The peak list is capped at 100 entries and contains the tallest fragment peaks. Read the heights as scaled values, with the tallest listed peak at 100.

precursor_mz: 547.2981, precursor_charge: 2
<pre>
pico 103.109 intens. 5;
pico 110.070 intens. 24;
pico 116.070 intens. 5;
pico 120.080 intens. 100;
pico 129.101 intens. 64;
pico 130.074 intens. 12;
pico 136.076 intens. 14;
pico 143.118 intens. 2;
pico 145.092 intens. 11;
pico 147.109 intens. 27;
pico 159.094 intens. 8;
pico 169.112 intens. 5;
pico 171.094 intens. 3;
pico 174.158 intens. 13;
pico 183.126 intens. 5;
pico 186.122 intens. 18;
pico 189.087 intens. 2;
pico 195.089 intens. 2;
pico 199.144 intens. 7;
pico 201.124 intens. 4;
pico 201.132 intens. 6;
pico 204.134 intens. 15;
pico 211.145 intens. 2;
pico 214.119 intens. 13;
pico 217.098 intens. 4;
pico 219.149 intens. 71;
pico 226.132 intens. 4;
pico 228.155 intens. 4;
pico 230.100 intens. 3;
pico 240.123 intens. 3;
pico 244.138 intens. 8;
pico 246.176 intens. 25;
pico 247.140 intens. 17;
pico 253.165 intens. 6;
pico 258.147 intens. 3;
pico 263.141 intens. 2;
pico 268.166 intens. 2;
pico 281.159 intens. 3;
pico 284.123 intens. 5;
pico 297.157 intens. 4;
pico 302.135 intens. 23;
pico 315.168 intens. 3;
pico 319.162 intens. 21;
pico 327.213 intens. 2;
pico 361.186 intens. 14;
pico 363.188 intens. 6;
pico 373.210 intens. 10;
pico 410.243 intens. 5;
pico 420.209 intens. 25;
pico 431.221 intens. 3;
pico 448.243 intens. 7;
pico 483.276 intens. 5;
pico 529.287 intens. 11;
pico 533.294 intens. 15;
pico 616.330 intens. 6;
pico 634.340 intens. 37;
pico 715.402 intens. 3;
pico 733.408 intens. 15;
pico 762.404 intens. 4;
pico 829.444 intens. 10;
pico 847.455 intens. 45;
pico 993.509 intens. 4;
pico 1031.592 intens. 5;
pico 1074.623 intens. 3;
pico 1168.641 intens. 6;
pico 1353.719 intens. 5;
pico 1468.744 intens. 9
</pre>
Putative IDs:
#1 FVNVTLTN[Deamidated]GK - 0.99
Mods: deamidation on N8 | Error: +0.1 ppm | Matched intensity: 61% | Bonds covered: 7 of 9 | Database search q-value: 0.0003 | Measured neutral mass: 1092.582 Da
Peaks accounted for: 204.134 = y2, 319.162 = y3, 420.209 = y4, 533.294 = y5, 634.340 = y6, 733.408 = y7, 847.455 = y8, 361.186 = b3, 129.101 = y1-H2O, 186.122 = y2-H2O, 302.135 = y3-NH3, 258.147 = y5-H2O++, 616.330 = y6-H2O, 715.402 = y7-H2O, 829.444 = y8-H2O, 219.149 = a2, 201.124 = internal VT, 214.119 = internal VN, 297.157 = internal NVT-H2O, 315.168 = internal NVT, 120.080 = Imm-F

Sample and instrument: Proteins were cut into peptides with trypsin.